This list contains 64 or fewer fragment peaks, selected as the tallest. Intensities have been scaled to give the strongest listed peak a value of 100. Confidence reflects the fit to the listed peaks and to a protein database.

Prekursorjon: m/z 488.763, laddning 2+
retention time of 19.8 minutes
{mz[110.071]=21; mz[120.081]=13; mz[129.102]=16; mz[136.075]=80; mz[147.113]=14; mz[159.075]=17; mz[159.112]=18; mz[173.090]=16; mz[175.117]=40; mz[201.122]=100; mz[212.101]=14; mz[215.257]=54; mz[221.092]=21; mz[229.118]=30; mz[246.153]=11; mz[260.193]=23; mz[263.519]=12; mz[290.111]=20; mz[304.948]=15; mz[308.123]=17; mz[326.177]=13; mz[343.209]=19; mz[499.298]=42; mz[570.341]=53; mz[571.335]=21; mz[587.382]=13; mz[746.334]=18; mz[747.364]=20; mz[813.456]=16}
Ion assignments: y1 +R at 175.117; y2 +A at 246.153; y3 +P at 343.209; y5 +GV at 499.298; y6 +A at 570.341; y9 +GSV at 813.456; b2 +YG at 221.092; b3 +S at 308.123; y3-NH3 at 326.177; b3-H2O at 290.111; immonium Y at 136.075
Top hit: YGSVAGVPAR - almost certain
PTMs: none
Calculated mass: 975.5138 Da
Backbone bonds with an ion: 8 of 9
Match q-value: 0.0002
Observed mass: 975.511 Da

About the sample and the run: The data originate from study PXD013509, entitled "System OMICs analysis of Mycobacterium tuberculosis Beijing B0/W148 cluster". The sample was prepared from Mycobacterium tuberculosis. Sample details: material: cells; medium: Middlebrook 7H9 with OADC; extract: whole-cell lysate, in-gel trypsin digest. The peptides come from proteins digested with trypsin. Run on Q Exactive.